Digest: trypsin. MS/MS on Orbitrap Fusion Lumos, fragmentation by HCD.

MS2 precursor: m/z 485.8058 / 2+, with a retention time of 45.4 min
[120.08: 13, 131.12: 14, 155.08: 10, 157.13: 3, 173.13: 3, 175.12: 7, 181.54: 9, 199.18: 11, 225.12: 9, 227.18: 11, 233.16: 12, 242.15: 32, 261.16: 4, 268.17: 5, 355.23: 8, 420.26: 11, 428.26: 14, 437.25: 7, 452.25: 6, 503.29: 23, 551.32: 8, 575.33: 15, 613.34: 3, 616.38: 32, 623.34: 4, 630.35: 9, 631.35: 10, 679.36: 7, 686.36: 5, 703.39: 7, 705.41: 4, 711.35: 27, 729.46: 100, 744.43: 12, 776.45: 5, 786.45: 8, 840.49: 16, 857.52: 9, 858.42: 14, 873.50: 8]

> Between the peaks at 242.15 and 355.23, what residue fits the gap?
Taking the difference yields 113.08, in agreement with leucine or isoleucine (L/I), residue mass 113.08.

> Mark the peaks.
175.12 (y1), 199.18 (int LL-CO), 225.12 (b2-NH3), 227.18 (int LL), 242.15 (b2), 355.23 (b3), 420.26 (y7-H2O++), 503.29 (y4), 616.38 (y5), 729.46 (y6), 840.49 (y7-NH3), 857.52 (y7)

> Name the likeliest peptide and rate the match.
LQLLSQIR (secure)

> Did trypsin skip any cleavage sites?
There are none.

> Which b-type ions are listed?
b2 and b3.

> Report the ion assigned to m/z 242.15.
The peak at m/z 242.15 is b2: the first 2 residues (LQ), charge 1+.